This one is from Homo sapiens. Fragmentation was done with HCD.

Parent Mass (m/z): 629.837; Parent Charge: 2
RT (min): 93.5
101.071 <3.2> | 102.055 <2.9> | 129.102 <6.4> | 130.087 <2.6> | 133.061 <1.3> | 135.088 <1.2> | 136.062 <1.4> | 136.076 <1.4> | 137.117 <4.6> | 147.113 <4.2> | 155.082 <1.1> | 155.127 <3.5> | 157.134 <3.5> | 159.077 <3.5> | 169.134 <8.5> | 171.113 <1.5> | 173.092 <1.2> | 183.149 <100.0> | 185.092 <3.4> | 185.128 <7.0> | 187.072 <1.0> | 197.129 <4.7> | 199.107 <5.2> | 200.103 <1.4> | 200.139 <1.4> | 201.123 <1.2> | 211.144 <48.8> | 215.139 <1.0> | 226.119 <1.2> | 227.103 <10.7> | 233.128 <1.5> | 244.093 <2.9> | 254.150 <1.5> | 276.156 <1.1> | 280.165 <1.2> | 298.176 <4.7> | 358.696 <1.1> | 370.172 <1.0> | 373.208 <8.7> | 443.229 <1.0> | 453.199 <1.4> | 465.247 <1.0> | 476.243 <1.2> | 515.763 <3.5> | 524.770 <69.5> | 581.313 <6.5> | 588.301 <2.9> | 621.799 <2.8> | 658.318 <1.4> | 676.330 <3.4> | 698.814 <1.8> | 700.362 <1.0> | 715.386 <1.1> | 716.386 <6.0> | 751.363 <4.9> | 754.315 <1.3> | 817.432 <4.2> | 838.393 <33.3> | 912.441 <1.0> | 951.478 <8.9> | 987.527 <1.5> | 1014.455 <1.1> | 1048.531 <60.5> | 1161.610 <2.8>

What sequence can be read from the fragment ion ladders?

The precursor appears at m/z 629.837 with charge 2+; its neutral mass is 1257.659 Da.

Reading the y ions from the C-terminus, with water plus a proton (19.018) as the start:
y1 147.113: +128.095 = K
y2 276.156: +129.043 = E
y3 373.208: +97.052 = P
y5 588.301: +215.093 = a mass that would fit N + T, or Q + S
y6 751.363: +163.062 = Y
y7 838.393: +87.030 = S
y8 951.478: +113.085 = L/I
y9 1048.531: +97.053 = P
y10 1161.610: +113.079 = L/I
From the final y ion to the whole peptide (MH+): 97.06 = P

That gives PLPLSY<gap 215.093>PEK; these steps do not settle the rest. Read L as L or I.

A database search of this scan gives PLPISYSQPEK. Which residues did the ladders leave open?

SQ weighs 215.091, for the gap of 215.093.
Whole peptide: calculated 1257.661 Da, measured 1257.659.

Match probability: 99%
Fragment assignments: 147.113 is y1 | 276.156 is y2 | 373.208 is y3 | 588.301 is y5 | 751.363 is y6 | 838.393 is y7 | 951.478 is y8 | 476.243 is y8(2+) | 1048.531 is y9 | 524.770 is y9(2+) | 1161.610 is y10 | 581.313 is y10(2+) | 211.144 is b2 | 129.102 is y1-H2O | 130.087 is y1-NH3 | 515.763 is y9-H2O(2+) | 183.149 is a2 | 199.107 is internal PE-CO | 201.123 is internal IS | 226.119 is internal QP | 227.103 is internal PE | 280.165 is internal PIS-H2O | 298.176 is internal PIS | 676.330 is internal PISYSQ | 101.071 is imm(Q) | 102.055 is imm(E) | 136.076 is imm(Y)